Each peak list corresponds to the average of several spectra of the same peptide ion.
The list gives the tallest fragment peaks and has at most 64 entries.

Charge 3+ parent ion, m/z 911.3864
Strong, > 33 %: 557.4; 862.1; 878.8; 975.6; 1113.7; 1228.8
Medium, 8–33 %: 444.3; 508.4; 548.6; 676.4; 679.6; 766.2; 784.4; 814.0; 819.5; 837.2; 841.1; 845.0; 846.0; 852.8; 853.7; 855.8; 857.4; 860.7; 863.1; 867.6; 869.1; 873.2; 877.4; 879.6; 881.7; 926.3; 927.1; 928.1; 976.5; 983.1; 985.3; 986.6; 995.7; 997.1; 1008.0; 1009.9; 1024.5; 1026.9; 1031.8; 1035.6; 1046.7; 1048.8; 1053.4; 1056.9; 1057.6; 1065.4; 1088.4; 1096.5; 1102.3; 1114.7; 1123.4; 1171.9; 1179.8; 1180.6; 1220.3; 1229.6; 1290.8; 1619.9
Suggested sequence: YINDNYYNNNSMIPNKYS[+79.9663]PDGR, probability 98%
Mods: phosphorylation on S18 | Formula: C115H167N32O42PS
Fragment ions:
* 1228.8 = y20++
* 557.4 = y9++
* 878.8 = parent-H3PO4+++
* 975.6 = y16++
* 1113.7 = y9 or y18++
* 1056.9 = y17++
* 1179.8 = y20-H3PO4++
* 1171.9 = y19++
* 837.2 = y14++
* 819.5 = y20+++
* 857.4 = y21+++
* 679.6 = y11++ or b11-H2O++
* 845.0 = y15-H3PO4++
* 676.4 = y6-H3PO4
* 444.3 = y4
* 1008.0 = y17-H3PO4++
* 1619.9 = b13

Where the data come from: Sample: Plasmodium falciparum. The method of fragmentation was CID. Low-resolution MS/MS; allow 0.5 m/z on fragment masses.